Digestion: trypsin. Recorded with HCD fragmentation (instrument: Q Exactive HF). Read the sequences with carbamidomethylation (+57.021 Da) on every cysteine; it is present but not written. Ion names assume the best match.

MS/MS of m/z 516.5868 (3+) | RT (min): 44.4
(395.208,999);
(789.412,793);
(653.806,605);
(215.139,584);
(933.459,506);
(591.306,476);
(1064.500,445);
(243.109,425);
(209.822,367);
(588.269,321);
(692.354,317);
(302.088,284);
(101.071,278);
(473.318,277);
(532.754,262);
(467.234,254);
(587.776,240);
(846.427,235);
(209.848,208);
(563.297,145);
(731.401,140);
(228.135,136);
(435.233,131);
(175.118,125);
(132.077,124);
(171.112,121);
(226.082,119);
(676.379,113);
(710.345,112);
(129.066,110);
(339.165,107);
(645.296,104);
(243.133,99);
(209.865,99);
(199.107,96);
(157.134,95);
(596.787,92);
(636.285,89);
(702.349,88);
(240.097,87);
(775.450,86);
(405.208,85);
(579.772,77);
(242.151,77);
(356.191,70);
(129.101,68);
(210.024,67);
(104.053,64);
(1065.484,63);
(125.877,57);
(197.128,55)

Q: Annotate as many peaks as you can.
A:
y4+	473.318
y6+	731.401
y7+	846.427
y8+	933.459
y8++	467.234
y9+	1064.500
y9++	532.754
y10++	596.787
y11++	653.806
y12++	710.345
b2+	129.066
b3+	242.151
b4+	356.191
y1-H2O+	129.101
y10-H2O++	587.776
y10-NH3++	588.269
y11-NH3++	645.296
b4-NH3+	339.165
a2+	101.071
immonium M	104.053

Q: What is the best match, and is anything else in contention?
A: GAINQMSDEEGLRK (99%)
Looks chimeric with: ELPTSVTER, charge 2, m/z 516.27; its peaks: y1+ 175.118, b2+ 243.133, y3+ 405.208, y5+ 591.306, y6+ 692.354, y7+ 789.412